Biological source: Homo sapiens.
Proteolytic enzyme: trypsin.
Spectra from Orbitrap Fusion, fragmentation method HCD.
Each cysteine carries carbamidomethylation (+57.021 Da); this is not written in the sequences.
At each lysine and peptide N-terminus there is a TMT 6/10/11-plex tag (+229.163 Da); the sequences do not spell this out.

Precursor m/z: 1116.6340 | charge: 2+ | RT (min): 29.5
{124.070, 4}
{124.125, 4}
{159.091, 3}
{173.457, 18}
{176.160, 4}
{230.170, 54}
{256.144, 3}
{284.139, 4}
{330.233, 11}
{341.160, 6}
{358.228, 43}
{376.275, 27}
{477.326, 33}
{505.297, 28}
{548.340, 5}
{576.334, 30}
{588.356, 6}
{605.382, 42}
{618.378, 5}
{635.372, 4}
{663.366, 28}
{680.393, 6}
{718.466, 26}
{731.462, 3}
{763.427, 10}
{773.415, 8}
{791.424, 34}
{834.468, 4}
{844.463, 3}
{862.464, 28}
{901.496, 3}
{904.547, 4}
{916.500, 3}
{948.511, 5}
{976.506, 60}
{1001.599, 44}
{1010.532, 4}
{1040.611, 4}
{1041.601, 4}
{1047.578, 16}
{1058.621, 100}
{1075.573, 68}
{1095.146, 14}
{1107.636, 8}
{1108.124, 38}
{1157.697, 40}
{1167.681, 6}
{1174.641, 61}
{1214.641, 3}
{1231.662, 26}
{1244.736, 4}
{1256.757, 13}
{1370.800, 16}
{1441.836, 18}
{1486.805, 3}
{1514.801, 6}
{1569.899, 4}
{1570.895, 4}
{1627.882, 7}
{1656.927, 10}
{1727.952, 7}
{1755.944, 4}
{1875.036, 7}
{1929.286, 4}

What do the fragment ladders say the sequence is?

Precursor m/z 1116.6340, charge 2+, neutral mass 2231.253 Da.

The y series goes from the C-terminus, and its starting value is water plus a proton (19.018):
y1 376.275: +357.257 = K(+229.16)
y2 477.326: +101.051 = T
y3 605.382: +128.056 = Q
y4 718.466: +113.084 = L/I
y5 904.547: +186.081 = W
y6 1001.599: +97.052 = P
y7 1058.621: +57.022 = G
y8 1157.697: +99.076 = V
y9 1256.757: +99.060 = V
y10 1370.800: +114.043 = N
y11 1441.836: +71.036 = A
y12 1569.899: +128.063 = Q
y13 1656.927: +87.028 = S
y14 1727.952: +71.025 = A
y15 1875.036: +147.084 = F
Mass difference, last y ion to MH+: 357.22 = Q with the terminal +229.16

b ions in order from the N-terminus, measured from a proton (1.007):
b1 358.228: +357.221 = Q with the terminal +229.16
b2 505.297: +147.069 = F
b3 576.334: +71.037 = A
b4 663.366: +87.032 = S
b5 791.424: +128.058 = Q
b6 862.464: +71.040 = A
b7 976.506: +114.042 = N
b8 1075.573: +99.067 = V
b9 1174.641: +99.068 = V
b10 1231.662: +57.021 = G
b12 1514.801: +283.139 = maybe P + W; order not shown
b13 1627.882: +113.081 = L/I
b14 1755.944: +128.062 = Q
The last b ion falls 458.31 short of MH+ minus water, which corresponds to maybe K(+229.16) + T; order not shown

We match the spectrum to QFASQANVVGPWIQTK, calculated mass 2231.247 Da. These steps cannot tell L from I.

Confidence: very strong
Labelled peaks: y7 1058.621, b8 1075.573, b9 1174.641, b7 976.506, whole tag 230.170, y6 1001.599, b1 358.228, y3 605.382, y8 1157.697, parent-NH3^2+ 1108.124, b5 791.424, y2 477.326, b3 576.334, b4 663.366, b2 505.297, b6 862.464, y1 376.275, y4 718.466, b10 1231.662, y11 1441.836, y10 1370.800, a8 1047.578, y9 1256.757, a1 330.233, a5 763.427, y13 1656.927, parent-H2O^2+ 1107.636, b5-H2O 773.415, y14 1727.952, b13 1627.882, y15 1875.036, internal-GPW 341.160, b12 1514.801, y3-NH3 588.356, a7 948.511, a3 548.340, y7-NH3 1041.601, y12 isotope 1570.895, a6 834.468, a4 635.372, internal-PW 284.139, y5 904.547, y7-H2O 1040.611, b14 1755.944, y12 1569.899, internal-PW-CO 256.144, b10-NH3 1214.641, a12 1486.805, Imm-W 159.091